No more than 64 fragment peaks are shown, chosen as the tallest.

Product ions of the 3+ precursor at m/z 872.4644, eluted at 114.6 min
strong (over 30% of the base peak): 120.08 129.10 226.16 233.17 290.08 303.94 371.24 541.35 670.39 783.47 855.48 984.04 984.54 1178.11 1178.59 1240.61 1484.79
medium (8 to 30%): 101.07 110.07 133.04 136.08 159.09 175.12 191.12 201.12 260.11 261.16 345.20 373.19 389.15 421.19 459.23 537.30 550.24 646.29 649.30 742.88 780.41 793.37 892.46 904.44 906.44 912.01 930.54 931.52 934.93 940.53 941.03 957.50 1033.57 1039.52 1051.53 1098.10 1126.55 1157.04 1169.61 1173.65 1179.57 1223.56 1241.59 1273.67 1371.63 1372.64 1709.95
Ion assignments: 120.08 [imm(F)], 133.04 [imm(C(cam))], 159.09 [imm(W)], 175.12 [y1], 226.16 [internal PK], 233.17 [a2], 261.16 [b2], 290.08 [internal C[Carbamidomethyl]E], 371.24 [y3], 389.15 [internal C[Carbamidomethyl]EV], 421.19 [b3], 537.30 [internal PKPDV], 541.35 [y5], 550.24 [b4], 649.30 [b5], 670.39 [y6], 783.47 [y7], 855.48 [y15(2+)], 906.44 [b8], 912.01 [y16(2+)], 930.54 [y8], 931.52 [y17-H2O(2+)], 940.53 [y17(2+)], 941.03 [y17(2+) 13C], 984.04 [y18(2+)], 984.54 [y18(2+) 13C], 1033.57 [y19(2+)], 1098.10 [y20(2+)], 1169.61 [y21-NH3(2+)], 1173.65 [y10], 1178.11 [y21(2+)], 1484.79 [y13], 1709.95 [y15]
Interpretation: FIC[Carbamidomethyl]EVSGIPKPDVGWFLEGIPVR (prob. 0.99)
PTMs: carbamidomethylation on C3 | Elemental formula: C123H187N29O32S | Error: +3.7 ppm | Matched intensity: 64% | Cleavages seen: 15 of 22 | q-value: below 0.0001 | Organism: Mus musculus | Measured neutral mass: 2614.371 Da | Order not fixed by the main ion series: F1-I2, P9-K10, P11-V13, G14-W15, G19-I20, P21-V22

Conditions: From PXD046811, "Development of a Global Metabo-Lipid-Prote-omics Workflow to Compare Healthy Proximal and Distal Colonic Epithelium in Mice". Sample from Mus musculus. Sample details: genotype: wild type; health: healthy. Enzyme used for proteolysis: trypsin. MS/MS on Q Exactive HF-X, fragmentation by HCD.